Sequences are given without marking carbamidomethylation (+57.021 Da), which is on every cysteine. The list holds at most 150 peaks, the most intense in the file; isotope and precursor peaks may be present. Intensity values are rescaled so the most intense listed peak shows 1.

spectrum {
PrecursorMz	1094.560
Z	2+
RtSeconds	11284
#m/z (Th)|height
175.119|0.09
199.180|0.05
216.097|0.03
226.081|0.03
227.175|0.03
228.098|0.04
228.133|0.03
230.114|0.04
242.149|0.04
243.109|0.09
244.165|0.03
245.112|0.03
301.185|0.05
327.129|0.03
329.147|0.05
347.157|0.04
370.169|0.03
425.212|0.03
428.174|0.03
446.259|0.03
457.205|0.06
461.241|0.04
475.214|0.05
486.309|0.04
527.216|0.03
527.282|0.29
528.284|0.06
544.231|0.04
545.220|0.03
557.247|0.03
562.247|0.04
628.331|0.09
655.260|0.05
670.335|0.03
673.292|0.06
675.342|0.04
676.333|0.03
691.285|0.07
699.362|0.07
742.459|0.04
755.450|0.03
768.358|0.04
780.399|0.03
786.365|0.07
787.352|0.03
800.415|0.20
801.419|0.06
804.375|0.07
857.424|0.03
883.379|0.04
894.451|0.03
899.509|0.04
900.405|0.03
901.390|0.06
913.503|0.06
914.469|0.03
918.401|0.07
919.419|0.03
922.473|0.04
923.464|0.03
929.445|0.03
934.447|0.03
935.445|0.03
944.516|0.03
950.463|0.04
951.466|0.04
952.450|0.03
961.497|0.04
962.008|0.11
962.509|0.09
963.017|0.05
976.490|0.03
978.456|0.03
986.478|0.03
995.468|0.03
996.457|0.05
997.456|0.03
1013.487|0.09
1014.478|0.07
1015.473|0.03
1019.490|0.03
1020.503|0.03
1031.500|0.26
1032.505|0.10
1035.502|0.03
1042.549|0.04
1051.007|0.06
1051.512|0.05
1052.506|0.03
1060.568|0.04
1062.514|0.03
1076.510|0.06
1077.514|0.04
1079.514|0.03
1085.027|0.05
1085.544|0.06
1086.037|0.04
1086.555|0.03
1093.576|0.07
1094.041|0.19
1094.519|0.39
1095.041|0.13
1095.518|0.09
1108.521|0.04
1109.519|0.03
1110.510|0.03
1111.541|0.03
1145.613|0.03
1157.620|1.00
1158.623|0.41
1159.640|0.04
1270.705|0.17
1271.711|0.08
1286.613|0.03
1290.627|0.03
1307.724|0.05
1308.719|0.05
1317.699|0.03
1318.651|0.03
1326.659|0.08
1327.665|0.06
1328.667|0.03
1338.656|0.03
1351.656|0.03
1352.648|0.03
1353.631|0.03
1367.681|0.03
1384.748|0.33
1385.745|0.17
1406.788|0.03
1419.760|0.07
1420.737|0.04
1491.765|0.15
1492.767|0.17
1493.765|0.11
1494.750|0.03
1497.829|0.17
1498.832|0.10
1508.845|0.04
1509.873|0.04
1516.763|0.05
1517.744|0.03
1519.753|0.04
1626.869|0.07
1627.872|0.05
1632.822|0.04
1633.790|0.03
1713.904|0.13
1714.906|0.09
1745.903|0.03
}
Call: SSATQSEINLPFITATPEGPK
Confidence: 0.99
Modifications: none | Molecular formula: C96H154N24O34 | Explained intensity: 50% | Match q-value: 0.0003 | Specificity: one end was not made by the enzyme | Order not fixed by the main ion series: S1-T4, P17-E18, P20-K21
Fragment matches:
  244.165 y2
  301.185 y3
  527.282 y5
  628.331 y6
  699.362 y7
  800.415 y8
  913.503 y9
  1060.568 y10
  1157.620 y11
  1270.705 y12
  1384.748 y13
  1497.829 y14
  1626.869 y15
  1713.904 y16
  347.157 b4
  475.214 b5
  562.247 b6
  691.285 b7
  804.375 b8
  1031.500 b10
  1042.549 y10-H2O
  228.098 b3-H2O
  329.147 b4-H2O
  457.205 b5-H2O
  544.231 b6-H2O
  545.220 b6-NH3
  786.365 b8-H2O
  787.352 b8-NH3
  900.405 b9-H2O
  901.390 b9-NH3
  1013.487 b10-H2O
  1014.478 b10-NH3
  216.097 internal QS
  228.133 internal IN
  230.114 internal TQ
  528.284 y5 iso1
  801.419 y8 iso1
  1015.473 b10-NH3 iso1
  1032.505 b10 iso1
  1158.623 y11 iso1
  1271.711 y12 iso1
  1385.745 y13 iso1
  1498.832 y14 iso1
  1627.872 y15 iso1
  1714.906 y16 iso1

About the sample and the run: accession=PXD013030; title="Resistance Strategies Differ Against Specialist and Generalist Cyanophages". Sample conditions: organism: Synechococcus; treatment: cyanophage infection. Proteolytic enzyme: trypsin. The measurements used Q Exactive as the mass spectrometer and HCD for fragmentation.